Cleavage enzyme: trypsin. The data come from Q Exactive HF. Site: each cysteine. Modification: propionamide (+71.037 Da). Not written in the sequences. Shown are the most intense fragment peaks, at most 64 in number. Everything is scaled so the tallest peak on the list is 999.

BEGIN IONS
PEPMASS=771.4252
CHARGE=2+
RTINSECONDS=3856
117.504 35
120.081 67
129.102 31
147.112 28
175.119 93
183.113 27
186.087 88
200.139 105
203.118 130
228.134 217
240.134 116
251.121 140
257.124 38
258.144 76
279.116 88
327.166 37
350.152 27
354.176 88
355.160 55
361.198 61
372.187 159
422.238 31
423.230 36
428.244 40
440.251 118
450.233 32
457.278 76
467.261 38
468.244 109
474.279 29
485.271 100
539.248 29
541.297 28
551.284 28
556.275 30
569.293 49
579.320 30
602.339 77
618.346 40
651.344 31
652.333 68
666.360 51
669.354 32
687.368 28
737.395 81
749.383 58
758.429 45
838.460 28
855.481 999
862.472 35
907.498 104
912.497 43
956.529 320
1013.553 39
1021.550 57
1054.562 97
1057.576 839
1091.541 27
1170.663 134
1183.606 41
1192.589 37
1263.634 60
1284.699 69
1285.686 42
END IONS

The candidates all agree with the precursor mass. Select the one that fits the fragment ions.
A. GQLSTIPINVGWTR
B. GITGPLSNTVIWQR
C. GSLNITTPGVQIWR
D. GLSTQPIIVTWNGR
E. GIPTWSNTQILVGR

C fits best. Counting the matched b and y ions gives 4 for A, 2 for B, 15 for C, 4 for D and 1 for E.

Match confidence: 0.99
Labelled peaks:
855.481 → y7
1057.576 → y9
956.529 → y8
228.134 → int. LN
372.187 → b4
1170.663 → y10
240.134 → b3-H2O
468.244 → b5-NH3
200.139 → int. LN-CO
485.271 → b5
175.119 → y1
354.176 → b4-H2O
602.339 → y4
457.278 → a5
258.144 → b3
1284.699 → y11
361.198 → y2
355.160 → b4-NH3
569.293 → b6-NH3
758.429 → y6
428.244 → y7²⁺
467.261 → b5-H2O
669.354 → b7-H2O
474.279 → y3
838.460 → y7-NH3
687.368 → b7
Probable second peptide in the scan: ANATEFGLASGVFTR, 2+, precursor 770.89. Ions: b2 186.087, b3 257.124, y5 579.320, y6 666.360, y7 737.395, y9 907.498, y10 1054.562, y11 1183.606